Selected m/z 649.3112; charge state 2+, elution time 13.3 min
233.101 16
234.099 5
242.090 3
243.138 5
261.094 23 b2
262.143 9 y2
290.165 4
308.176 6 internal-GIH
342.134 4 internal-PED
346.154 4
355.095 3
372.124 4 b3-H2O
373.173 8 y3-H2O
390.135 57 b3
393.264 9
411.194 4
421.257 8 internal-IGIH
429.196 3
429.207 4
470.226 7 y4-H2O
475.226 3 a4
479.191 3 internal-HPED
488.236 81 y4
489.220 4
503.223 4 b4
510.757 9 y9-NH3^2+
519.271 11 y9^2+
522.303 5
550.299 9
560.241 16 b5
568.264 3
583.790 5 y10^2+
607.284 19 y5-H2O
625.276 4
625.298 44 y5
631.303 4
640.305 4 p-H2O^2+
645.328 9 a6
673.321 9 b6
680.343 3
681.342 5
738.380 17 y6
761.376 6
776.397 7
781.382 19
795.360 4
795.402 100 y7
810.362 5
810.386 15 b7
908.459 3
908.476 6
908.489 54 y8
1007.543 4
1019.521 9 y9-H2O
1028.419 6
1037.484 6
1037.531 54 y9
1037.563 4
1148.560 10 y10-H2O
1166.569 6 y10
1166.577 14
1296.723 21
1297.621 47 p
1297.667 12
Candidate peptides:
  MQ(deam)EIGIHPEDK, very high, 99%
Modified residues: deamidation on Q2; Formula: C55H88N14O20S; Calculated monoisotopic mass: 1296.6020 Da; Error: +4.5 ppm; Matched intensity: 76%; Cleavages seen: 8 of 10; Observed mass: 1296.608 Da

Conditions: Digestion was done with trypsin. The mass spectrometer was timsTOF Pro.